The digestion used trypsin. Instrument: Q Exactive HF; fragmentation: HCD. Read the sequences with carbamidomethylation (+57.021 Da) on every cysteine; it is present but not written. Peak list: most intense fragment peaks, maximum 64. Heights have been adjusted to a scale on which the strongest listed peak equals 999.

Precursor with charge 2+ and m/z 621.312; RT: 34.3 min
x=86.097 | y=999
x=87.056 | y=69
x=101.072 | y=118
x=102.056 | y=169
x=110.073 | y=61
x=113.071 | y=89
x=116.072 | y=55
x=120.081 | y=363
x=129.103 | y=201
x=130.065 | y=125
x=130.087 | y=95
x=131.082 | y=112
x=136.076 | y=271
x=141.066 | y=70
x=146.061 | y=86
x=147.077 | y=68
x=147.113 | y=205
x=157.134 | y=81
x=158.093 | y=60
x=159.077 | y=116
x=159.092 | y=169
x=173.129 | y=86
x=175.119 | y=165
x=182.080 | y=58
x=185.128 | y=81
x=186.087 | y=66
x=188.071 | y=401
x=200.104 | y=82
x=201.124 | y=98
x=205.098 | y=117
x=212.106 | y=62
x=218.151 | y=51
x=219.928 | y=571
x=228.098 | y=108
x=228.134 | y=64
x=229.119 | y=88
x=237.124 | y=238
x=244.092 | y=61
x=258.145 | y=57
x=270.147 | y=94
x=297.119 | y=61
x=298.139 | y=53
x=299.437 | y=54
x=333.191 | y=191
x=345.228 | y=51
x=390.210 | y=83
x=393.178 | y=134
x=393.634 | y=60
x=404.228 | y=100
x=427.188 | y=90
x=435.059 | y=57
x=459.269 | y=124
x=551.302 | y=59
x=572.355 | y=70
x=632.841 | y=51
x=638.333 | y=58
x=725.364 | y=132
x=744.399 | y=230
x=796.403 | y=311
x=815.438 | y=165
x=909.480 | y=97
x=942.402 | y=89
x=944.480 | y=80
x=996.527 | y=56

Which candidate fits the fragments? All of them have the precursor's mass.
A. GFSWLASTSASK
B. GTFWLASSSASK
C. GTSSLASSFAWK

Answer: C

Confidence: firm
Ion assignments: 86.097 -> imm L/I, 120.081 -> imm F, 129.103 -> y1-H2O, 130.087 -> y1-NH3, 131.082 -> a2, 141.066 -> b2-H2O, 147.113 -> y1, 159.077 -> b2, 159.092 -> imm W, 228.098 -> b3-H2O, 333.191 -> y2, 393.178 -> ASSF internal, 404.228 -> y3, 551.302 -> y4, 638.333 -> y5, 725.364 -> y6, 796.403 -> y7, 909.480 -> y8, 996.527 -> y9